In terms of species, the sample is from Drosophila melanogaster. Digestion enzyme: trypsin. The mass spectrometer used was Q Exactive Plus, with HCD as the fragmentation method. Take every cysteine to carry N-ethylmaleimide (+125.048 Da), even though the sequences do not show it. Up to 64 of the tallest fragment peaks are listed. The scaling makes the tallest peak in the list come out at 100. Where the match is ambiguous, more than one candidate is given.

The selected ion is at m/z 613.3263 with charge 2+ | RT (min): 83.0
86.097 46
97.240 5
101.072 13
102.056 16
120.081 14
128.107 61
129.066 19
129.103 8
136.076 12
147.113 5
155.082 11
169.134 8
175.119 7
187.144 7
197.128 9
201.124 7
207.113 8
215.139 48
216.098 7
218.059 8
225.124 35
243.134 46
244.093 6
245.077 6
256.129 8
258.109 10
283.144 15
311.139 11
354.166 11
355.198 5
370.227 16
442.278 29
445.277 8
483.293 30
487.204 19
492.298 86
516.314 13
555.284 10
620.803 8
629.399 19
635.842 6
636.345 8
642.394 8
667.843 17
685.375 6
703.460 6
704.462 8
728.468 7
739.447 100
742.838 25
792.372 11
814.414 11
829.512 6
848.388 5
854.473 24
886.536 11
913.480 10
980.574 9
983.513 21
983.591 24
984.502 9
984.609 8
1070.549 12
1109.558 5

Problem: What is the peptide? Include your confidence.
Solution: [Acetyl]-ISEDPSLPVAR
Estimated probability: 85%
Other contenders: none found

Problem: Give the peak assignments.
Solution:
86.097: imm. L/I
102.056: imm. E
128.107: a1
169.134: internal PV-CO
175.119: y1
197.128: internal PV
201.124: internal SL
215.139: a2
225.124: b2-H2O
243.134: b2
245.077: internal ED
354.166: b3-H2O
370.227: y7^2
442.278: y4
487.204: b4
642.394: y6
739.447: y7
854.473: y8
983.513: y9
1070.549: y10

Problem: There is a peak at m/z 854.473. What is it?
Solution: That's y8 at m/z 854.473, in other words the last 8 residues (DPSLPVAR), charge 1+.

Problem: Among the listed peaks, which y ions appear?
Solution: y1, y4, y6, y7, y8, y9 and y10.

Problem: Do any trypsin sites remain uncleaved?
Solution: No.

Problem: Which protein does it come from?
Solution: Asparagine--tRNA ligase, cytoplasmic (AsnRS, Q9V434), residues 113 to 123.